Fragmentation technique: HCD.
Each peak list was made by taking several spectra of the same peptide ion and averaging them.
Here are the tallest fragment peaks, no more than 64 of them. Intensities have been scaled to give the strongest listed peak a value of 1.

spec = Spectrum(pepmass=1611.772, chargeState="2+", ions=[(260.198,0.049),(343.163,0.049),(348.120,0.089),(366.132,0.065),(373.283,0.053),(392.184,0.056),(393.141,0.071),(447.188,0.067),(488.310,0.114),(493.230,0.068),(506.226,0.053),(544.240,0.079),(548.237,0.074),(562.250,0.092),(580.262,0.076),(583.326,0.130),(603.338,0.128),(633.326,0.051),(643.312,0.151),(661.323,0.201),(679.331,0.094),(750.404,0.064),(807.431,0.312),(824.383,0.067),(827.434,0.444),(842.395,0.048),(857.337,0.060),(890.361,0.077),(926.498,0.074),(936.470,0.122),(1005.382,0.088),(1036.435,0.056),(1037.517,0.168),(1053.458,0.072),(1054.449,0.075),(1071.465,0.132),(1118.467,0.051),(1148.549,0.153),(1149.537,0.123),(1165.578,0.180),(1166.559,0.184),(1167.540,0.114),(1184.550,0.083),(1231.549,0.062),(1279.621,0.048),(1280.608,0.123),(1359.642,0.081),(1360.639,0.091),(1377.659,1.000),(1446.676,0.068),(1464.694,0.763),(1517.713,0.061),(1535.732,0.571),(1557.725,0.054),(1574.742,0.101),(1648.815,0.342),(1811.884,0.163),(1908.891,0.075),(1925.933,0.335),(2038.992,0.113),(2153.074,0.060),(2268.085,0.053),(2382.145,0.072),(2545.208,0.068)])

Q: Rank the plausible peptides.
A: TIYDSVYNDLINYLASPDQTEGFDDLIK (confidence 99%)

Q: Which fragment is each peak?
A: 1377.659: y12, 1464.694: y13, 1535.732: y14, 1648.815: y15, 1925.933: y17, 807.431: y7, 661.323: b6-H2O, 1165.578: y10, 1037.517: y9, 1811.884: y16, 1148.549: y10-NH3, 1071.465: b9, 603.338: y5, 1149.537: y10-NH3 iso1, 1280.608: y11, 936.470: y8, 488.310: y4, 2038.992: y18, 1574.742: b13, 679.331: b6, 562.250: b5-H2O, 1360.639: y12-NH3, 348.120: YDS-H2O internal, 1184.550: b10, 1359.642: y12-H2O, 580.262: b5, 1054.449: b9-NH3, 1908.891: y17-NH3, 1053.458: b9-H2O, 393.141: YND internal, 1446.676: y13-H2O, 493.230: b4, 824.383: b7-H2O, 366.132: YDS internal, 750.404: y6, 1517.713: y14-H2O, 392.184: IYD internal, 1557.725: b13-NH3, 506.226: YNDL internal, 373.283: y3, 343.163: NDL internal, 260.198: y2, 842.395: b7, 1279.621: b11-H2O